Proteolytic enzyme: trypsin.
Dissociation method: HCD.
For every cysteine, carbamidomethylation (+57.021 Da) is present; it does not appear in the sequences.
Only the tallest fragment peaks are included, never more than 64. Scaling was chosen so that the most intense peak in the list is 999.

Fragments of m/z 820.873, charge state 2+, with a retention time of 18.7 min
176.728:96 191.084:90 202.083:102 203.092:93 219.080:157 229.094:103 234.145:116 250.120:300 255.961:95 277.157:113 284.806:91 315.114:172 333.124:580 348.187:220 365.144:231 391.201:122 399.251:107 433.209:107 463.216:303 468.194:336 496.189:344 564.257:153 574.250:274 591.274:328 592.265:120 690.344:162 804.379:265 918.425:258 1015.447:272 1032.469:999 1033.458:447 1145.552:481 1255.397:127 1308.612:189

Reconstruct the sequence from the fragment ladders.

At charge 2+, a precursor m/z of 820.873 gives a neutral mass of 1639.731 Da.

y ladder, read from the C-terminal end, beginning with water plus a proton (19.018):
y2 234.145: +215.127 = a gap that fits K + S (order open)
y3 348.187: +114.042 = N
y4 463.216: +115.029 = D
y5 591.274: +128.058 = Q
y6 690.344: +99.070 = V
y7 804.379: +114.035 = N
y8 918.425: +114.046 = N
y9 1032.469: +114.044 = N
y10 1145.552: +113.083 = L/I
y11 1308.612: +163.060 = Y
End of the y ladder to MH+: 332.13 = an open gap

From a start of one proton (1.007), the b ions read from the N-terminal end:
b2 219.080: +218.073 = a gap that fits A + M(+15.99), or M + S (order open)
b3 333.124: +114.044 = N
b4 496.189: +163.065 = Y

The steps fix [gap 218.073]NYLNNNVQDN[gap 215.127], where a mass stands for residues that they leave open. Each L may be isoleucine.

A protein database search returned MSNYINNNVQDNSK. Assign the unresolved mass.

218.073 = MS (calculated 218.073)
215.127 = SK (calculated 215.127)
Whole peptide: calculated 1639.726 Da, measured 1639.731.

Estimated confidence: very high, 99%
Peak identities: y2 234.145, y3 348.187, y4 463.216, y5 591.274, y6 690.344, y7 804.379, y8 918.425, y9 1032.469, y10 1145.552, y11 1308.612, b2 219.080, b3 333.124, b4 496.189, y5-NH3 574.250, y9-NH3 1015.447, b3-H2O 315.114, b9-NH3 1033.458, a2 191.084, a4 468.194, internal SN 202.083, internal NN 229.094, internal YI 277.157, internal SNY 365.144, internal NYI 391.201